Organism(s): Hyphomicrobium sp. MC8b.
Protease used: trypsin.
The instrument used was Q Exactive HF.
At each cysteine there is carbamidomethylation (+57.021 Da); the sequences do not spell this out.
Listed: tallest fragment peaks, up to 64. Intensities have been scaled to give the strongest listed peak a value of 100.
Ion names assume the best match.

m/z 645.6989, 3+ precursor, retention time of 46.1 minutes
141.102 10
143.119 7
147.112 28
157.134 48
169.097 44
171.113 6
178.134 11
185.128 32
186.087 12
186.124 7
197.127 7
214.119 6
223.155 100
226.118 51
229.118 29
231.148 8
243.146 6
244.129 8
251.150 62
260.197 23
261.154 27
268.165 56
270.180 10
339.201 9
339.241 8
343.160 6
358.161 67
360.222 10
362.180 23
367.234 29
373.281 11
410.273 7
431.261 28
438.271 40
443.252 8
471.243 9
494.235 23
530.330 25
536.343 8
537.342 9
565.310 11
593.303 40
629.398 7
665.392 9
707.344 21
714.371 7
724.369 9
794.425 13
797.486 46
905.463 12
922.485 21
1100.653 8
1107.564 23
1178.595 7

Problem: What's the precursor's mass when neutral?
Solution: 1934.075 Da, obtained as 3 × (m/z − 1.00728).

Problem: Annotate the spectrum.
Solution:
147.112 → y1 +K
261.154 → y2 +N
360.222 → y3 +V
431.261 → y4 +A
530.330 → y5 +V
629.398 → y6 +V
797.486 → y8 +PA
1100.653 → y11 +FGV
251.150 → b2 +HI
494.235 → b4 +EN
593.303 → b5 +V
707.344 → b6 +N
243.146 → y2-H2O
244.129 → y2-NH3
362.180 → b3-H2O
223.155 → a2
565.310 → a5
268.165 → internal VPA
270.180 → internal AVV
343.160 → internal ENV
367.234 → internal VPAV
438.271 → internal PAVVA
537.342 → internal PAVVAV

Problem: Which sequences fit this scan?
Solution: HIENVNKFGVPAVVAVNK
Probability: 0.99
Also possible: nothing close

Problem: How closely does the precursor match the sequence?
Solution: The mass error is +0.6 ppm, as the calculated m/z is 645.6985.